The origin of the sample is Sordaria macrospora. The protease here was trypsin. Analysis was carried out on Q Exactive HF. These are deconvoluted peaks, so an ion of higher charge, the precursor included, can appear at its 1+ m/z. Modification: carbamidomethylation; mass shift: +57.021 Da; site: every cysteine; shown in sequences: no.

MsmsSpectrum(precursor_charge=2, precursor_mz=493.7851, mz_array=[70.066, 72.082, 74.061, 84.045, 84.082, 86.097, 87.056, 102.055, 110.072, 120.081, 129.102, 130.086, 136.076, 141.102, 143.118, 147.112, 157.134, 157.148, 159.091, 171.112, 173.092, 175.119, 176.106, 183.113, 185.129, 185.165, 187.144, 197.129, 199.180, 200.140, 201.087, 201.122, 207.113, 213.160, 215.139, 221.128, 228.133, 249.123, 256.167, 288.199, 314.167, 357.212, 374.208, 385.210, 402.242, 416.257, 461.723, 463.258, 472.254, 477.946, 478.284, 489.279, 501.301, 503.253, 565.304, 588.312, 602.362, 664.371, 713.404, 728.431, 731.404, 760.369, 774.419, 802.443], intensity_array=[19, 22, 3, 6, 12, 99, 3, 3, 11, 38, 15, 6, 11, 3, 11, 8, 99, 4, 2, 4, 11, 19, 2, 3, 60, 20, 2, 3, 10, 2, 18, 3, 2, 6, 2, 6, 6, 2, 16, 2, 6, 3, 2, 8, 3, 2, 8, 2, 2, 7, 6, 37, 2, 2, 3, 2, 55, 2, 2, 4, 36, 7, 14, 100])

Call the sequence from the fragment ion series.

In neutral form, the 2+ precursor at m/z 493.7851 has a mass of 985.556 Da.

y series | from C-terminus | start H2O + H+ (19.018):
y1 175.119: +156.101 = R
y2 288.199: +113.080 = L/I
y3 402.242: +114.043 = N
y4 489.279: +87.037 = S
y5 602.362: +113.083 = L/I
y6 731.404: +129.042 = E
y7 802.443: +71.039 = A
From the final y ion to the whole peptide (MH+): 184.12 = a gap (could be A + L/I, in either order)

b series (read from the N-terminus; start 1.007, a proton):
b2 185.129: +184.122 = a gap (could be A + L/I, in either order)
b3 256.167: +71.038 = A
b4 385.210: +129.043 = E

Sequence with mass gaps: [gap 184.122]AELSNLR. L stands for leucine or isoleucine, which have the same mass.

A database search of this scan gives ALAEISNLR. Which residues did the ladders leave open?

Gap 184.122 -> AL (184.121)
The peptide's calculated mass is 985.556 Da.

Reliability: 0.99
Peak assignments:
| m/z | ion |
|---|---|
| 84.05 | immonium E-H2O |
| 86.10 | immonium L/I |
| 87.06 | immonium N |
| 102.06 | immonium E |
| 157.13 | a2 |
| 173.09 | int AE-CO |
| 175.12 | y1 |
| 183.11 | int IS-H2O |
| 185.13 | b2 |
| 200.14 | int NL-CO |
| 201.09 | int AE |
| 201.12 | int IS |
| 228.13 | int NL |
| 256.17 | b3 |
| 288.20 | y2 |
| 357.21 | a4 |
| 385.21 | b4 |
| 402.24 | y3 |
| 472.25 | y4-NH3 |
| 489.28 | y4 |
| 602.36 | y5 |
| 731.40 | y6 |
| 802.44 | y7 |